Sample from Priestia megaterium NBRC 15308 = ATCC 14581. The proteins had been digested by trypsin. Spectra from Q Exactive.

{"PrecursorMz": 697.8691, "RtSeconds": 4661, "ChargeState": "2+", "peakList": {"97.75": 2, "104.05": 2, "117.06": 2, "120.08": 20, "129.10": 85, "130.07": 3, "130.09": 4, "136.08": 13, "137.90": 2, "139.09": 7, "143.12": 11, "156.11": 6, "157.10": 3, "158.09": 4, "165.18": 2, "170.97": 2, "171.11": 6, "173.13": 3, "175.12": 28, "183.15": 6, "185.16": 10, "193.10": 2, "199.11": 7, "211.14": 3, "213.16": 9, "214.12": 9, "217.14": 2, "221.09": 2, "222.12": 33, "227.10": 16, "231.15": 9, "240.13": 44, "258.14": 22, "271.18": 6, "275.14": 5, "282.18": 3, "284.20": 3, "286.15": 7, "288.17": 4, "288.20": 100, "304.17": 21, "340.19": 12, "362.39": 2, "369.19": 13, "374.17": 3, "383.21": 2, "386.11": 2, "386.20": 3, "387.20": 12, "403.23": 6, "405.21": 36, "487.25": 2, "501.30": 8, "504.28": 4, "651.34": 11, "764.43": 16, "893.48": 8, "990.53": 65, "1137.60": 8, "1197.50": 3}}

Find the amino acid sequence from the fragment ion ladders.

The precursor ion at m/z 697.8691 carries charge 2+, so its neutral mass is 1393.724 Da.

y ladder from the C-terminus, baseline water + proton = 19.018:
y1 175.12: +156.10 = R
y2 288.20: +113.08 = L/I
y3 403.23: +115.03 = D
y4 504.28: +101.05 = T
y5 651.34: +147.06 = F
y6 764.43: +113.09 = L/I
y7 893.48: +129.05 = E
y8 990.53: +97.05 = P
y9 1137.60: +147.07 = F
Gap between the last y ion and the whole peptide (MH+): 257.13 = a mass that would fit A + W, or E + K, or R + T

b ions in order from the N-terminus, measured from a proton (1.007):
b2 258.14: +257.13 = a mass that would fit A + W, or E + K, or R + T
b3 405.21: +147.07 = F

That gives [257.13 Da]FPELFTDLR; these steps do not settle the rest. L is written for L/I.

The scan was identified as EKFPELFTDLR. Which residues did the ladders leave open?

The gap of 257.13 is EK, calculated 257.138.
The whole peptide comes to 1393.724 Da, against 1393.724 measured.

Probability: 0.99
Matched peaks: 120.08 F immonium; 158.09 y1-NH3+; 175.12 y1+; 199.11 PE-CO internal; 227.10 PE internal; 240.13 b2-H2O+; 258.14 b2+; 271.18 y2-NH3+; 288.20 y2+; 340.19 PEL internal; 374.17 FPE internal; 386.20 y3-NH3+; 387.20 b3-H2O+; 403.23 y3+; 405.21 b3+; 487.25 y4-NH3+; 504.28 y4+; 651.34 y5+; 764.43 y6+; 893.48 y7+; 990.53 y8+; 1137.60 y9+